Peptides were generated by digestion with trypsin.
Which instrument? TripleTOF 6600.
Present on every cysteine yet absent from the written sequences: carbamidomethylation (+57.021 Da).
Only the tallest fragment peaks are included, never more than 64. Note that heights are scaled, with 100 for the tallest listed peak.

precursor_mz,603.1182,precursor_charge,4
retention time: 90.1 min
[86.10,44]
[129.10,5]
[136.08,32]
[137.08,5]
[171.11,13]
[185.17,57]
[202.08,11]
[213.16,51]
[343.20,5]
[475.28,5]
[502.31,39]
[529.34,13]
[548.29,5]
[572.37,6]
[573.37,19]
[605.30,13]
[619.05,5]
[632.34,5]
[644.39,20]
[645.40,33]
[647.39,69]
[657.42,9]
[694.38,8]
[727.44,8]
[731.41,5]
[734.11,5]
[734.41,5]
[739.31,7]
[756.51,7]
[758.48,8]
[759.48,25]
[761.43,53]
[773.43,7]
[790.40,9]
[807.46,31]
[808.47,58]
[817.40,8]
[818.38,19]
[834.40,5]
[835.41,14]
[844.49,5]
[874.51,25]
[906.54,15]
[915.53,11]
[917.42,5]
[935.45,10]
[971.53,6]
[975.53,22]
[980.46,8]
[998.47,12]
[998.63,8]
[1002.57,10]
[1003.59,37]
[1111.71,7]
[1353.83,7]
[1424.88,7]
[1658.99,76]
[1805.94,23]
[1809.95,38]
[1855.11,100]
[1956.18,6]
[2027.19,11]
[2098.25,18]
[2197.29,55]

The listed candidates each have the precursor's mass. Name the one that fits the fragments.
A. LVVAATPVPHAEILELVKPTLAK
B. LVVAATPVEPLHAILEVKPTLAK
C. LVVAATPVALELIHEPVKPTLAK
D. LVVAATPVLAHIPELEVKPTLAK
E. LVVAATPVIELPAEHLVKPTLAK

The answer is LVVAATPVPHAEILELVKPTLAK, option A.

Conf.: 99%
Peak assignments: 86.10 (imm L/I); 129.10 (y1-H2O); 185.17 (a2); 213.16 (b2); 529.34 (y5); 548.29 (internal PHAEI); 619.05 (y17³⁺); 657.42 (y6); 756.51 (y7); 998.63 (y9); 1111.71 (y10); 1353.83 (y12); 1424.88 (y13); 1658.99 (y15); 1855.11 (y17); 1956.18 (y18); 2027.19 (y19); 2098.25 (y20); 2197.29 (y21)